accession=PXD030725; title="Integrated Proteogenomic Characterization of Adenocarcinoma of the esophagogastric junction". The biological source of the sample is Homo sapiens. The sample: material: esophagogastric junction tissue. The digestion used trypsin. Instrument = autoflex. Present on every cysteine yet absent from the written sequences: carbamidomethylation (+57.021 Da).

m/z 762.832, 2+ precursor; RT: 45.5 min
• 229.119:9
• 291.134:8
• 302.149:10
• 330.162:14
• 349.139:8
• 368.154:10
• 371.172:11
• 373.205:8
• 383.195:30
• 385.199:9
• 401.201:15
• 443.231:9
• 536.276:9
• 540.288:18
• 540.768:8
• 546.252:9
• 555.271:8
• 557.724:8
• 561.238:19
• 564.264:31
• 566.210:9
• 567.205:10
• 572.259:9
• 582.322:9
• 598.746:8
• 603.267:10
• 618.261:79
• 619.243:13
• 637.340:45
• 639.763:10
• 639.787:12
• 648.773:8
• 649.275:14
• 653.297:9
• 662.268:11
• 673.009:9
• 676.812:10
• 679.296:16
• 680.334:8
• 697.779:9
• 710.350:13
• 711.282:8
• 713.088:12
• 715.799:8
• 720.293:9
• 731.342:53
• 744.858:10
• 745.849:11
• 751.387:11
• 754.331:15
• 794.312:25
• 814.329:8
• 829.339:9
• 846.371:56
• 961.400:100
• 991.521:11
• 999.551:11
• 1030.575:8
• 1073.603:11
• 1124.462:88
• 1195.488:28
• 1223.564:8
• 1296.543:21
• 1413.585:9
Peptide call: LDTAYDDLGNSGHF (firm, 99%)
PTMs: none
Calculated mass: 1523.6529 Da
Backbone bonds with an ion: 8 of 13
Source protein: Dipeptidyl peptidase 1 (CTSC, P53634)
Residues: 71-84
Observed mass: 1523.649 Da
Order not shown by the fragments: L1-D2, N10-F14
Matched peaks: 961.400: y9, 1124.462: y10, 618.261: y6, 846.371: y8, 731.342: y7, 564.264: b5, 383.195: b4-18, 1195.488: y11, 794.312: b7, 1296.543: y12, 561.238: y5, 679.296: b6, 401.201: b4, 330.162: b3, 639.763: y12-18(2+), 546.252: b5-18, 829.339: y8-17, 229.119: b2, 697.779: y13-17(2+), 373.205: a4, 648.773: y12(2+)